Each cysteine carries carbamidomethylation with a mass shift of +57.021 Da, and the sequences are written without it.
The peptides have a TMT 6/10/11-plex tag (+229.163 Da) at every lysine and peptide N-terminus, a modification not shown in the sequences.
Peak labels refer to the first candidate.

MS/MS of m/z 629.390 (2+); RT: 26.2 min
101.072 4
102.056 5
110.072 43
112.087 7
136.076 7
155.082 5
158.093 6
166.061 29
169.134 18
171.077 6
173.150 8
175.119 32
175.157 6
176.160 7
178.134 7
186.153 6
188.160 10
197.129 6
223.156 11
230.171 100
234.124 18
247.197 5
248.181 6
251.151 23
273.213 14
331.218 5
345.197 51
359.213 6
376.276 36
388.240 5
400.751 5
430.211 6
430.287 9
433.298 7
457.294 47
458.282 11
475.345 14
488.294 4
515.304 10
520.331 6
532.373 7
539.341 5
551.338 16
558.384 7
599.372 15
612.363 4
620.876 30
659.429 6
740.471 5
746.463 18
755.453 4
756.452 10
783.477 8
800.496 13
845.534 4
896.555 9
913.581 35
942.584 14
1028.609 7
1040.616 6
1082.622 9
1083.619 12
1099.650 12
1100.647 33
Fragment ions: 112.09 -> immonium R-NH3 | 158.09 -> y1-NH3 | 175.12 -> y1 | 230.17 -> cleaved tag | 345.20 -> b1 | 400.75 -> y5++ | 430.29 -> a2 | 457.29 -> y6++ | 458.28 -> b2 | 515.30 -> b3 | 532.37 -> y2 | 620.88 -> p-NH3++ | 800.50 -> y5 | 896.56 -> y6-NH3 | 913.58 -> y6
Top candidate: DIGPNKR
Match confidence: 0.99
Other candidates: nothing close
Modifications: only the fixed ones
Theoretical neutral mass: 1256.7607 Da
Bonds covered: 5 of 6
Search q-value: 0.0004
Order not shown by the fragments: P4-N5

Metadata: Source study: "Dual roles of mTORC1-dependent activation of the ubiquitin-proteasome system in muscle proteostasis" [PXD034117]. Organism: Mus musculus. The sample: material: skeletal muscle. Enzyme: trypsin. The instrument was Q Exactive HF.